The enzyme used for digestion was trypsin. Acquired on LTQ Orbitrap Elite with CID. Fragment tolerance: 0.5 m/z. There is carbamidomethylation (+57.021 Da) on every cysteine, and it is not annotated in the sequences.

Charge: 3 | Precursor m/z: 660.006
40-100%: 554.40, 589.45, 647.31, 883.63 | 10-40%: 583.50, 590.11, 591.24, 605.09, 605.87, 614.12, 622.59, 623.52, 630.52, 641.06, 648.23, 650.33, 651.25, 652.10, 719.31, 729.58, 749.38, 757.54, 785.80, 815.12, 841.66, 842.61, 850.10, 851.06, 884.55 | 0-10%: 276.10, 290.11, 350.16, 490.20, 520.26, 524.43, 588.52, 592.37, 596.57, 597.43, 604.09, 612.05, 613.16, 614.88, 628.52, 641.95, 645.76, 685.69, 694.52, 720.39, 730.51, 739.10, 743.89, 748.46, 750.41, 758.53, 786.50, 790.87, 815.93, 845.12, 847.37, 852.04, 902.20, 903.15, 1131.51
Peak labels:
y2 290.11
b3 350.16
y4 520.26
y9²⁺ 554.40
y14³⁺ 589.45
y10²⁺ 612.05
y15³⁺ 622.59
b10²⁺ 630.52
b11²⁺ 694.52
y6 719.31
y6 13C 720.39
y12-H2O²⁺ 748.46
y12²⁺ 757.54
y13²⁺ 815.12
b14²⁺ 845.12
y7 847.37
y14²⁺ 883.63
b9 1131.51
Sequence: IVHDYKDIFKQATEDR
Confidence: confident
Share of listed intensity explained: 37%; Backbone bonds with an ion: 11 of 15; Source protein: Histone acetyltransferase p300 (EP300, Q09472); Location: 1479-1494; Residues whose order the peaks leave open: Y5-K6, I8-F9, T13-E14, D15-R16